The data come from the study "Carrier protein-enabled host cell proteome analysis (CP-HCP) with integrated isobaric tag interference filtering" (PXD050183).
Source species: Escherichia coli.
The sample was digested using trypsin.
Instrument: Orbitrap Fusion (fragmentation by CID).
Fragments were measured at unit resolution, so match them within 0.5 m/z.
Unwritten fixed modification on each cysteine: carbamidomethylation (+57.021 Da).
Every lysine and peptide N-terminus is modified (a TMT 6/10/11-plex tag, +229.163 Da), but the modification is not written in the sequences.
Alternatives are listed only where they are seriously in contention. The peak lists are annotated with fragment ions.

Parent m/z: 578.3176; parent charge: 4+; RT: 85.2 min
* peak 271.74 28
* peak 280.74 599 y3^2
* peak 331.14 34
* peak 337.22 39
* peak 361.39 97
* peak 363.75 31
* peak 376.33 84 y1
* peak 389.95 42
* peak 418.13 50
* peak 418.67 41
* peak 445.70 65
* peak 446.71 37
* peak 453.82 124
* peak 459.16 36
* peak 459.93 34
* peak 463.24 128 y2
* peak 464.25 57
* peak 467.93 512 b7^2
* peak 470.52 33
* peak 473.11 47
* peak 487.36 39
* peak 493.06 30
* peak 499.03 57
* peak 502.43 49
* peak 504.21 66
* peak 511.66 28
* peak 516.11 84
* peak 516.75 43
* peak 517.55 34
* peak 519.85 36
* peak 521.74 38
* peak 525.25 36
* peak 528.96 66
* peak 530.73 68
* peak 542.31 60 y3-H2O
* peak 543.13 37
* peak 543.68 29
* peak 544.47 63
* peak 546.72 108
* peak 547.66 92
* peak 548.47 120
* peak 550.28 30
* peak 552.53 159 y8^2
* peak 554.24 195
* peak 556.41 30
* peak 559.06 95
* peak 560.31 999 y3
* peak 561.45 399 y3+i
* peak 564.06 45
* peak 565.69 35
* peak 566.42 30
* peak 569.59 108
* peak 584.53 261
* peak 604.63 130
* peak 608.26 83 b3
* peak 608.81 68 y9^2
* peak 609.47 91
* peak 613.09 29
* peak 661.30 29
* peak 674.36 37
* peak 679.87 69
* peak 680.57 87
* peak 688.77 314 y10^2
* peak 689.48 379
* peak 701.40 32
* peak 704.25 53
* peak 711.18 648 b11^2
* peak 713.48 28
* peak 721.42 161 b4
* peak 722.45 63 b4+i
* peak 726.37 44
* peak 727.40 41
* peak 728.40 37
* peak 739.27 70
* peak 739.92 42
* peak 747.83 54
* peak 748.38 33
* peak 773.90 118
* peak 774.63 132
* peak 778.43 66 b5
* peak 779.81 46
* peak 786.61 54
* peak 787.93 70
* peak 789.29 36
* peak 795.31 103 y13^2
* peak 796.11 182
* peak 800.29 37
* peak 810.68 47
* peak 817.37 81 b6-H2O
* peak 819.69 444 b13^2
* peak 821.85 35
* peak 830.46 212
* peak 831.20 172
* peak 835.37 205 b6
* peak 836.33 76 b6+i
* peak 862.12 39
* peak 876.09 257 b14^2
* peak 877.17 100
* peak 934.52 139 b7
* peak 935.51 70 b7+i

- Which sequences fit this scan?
  YNTLGGVCLNVGCIPSK, 99%